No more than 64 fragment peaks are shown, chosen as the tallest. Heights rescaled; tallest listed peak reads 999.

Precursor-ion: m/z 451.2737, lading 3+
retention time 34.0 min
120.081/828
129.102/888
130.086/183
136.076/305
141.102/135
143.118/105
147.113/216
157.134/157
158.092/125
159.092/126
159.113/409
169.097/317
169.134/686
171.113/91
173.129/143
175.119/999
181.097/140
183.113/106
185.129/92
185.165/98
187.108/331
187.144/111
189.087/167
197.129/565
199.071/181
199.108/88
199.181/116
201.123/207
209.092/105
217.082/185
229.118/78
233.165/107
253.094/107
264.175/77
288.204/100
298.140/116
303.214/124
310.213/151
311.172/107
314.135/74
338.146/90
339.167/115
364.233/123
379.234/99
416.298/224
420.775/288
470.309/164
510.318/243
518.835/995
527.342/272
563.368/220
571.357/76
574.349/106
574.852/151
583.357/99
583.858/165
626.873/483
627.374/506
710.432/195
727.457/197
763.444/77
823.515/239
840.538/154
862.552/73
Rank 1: VSEPVLSLPVRR (prob. 99%)
Molecular formula: C60H106N18O17
Precursor error: +0.7 ppm
Bonds covered: 8 of 11
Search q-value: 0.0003
Species: Homo sapiens
Order not fixed by the main ion series: S7-L8, P9-R11
Fragment matches:
y1-NH3 158.092
a2 159.113
b2-H2O 169.097
int. PV-CO 169.134
int. LS-CO 173.129
y1 175.119
int. LS-H2O 183.113
b2 187.108
int. SE-CO 189.087
int. PV 197.129
int. SE-H2O 199.071
int. LS 201.123
int. SE 217.082
y4²⁺ 264.175
b3-H2O 298.140
int. PVL 310.213
int. SEP 314.135
y6²⁺ 364.233
y7²⁺ 420.775
y8²⁺ 470.309
y4-NH3 510.318
y9²⁺ 518.835
y4 527.342
y10-H2O²⁺ 574.349
y10²⁺ 583.357
y11²⁺ 626.873
y11²⁺+i 627.374
y6-NH3 710.432
y6 727.457
y7-NH3 823.515
y7 840.538

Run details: Sample: Homo sapiens. Sample details: strain: HEK293T expressing RUNX1-Clu-Myc; genotype: overexpression of RUNX1-Clu-Myc; treatment: MG132 then Lanatoside C; dose: MG132 5 µM; time: MG132 1 h, then Lanatoside C 6 h. The digest was prepared with trypsin. The measurements used Orbitrap Fusion Lumos as the mass spectrometer and HCD for fragmentation.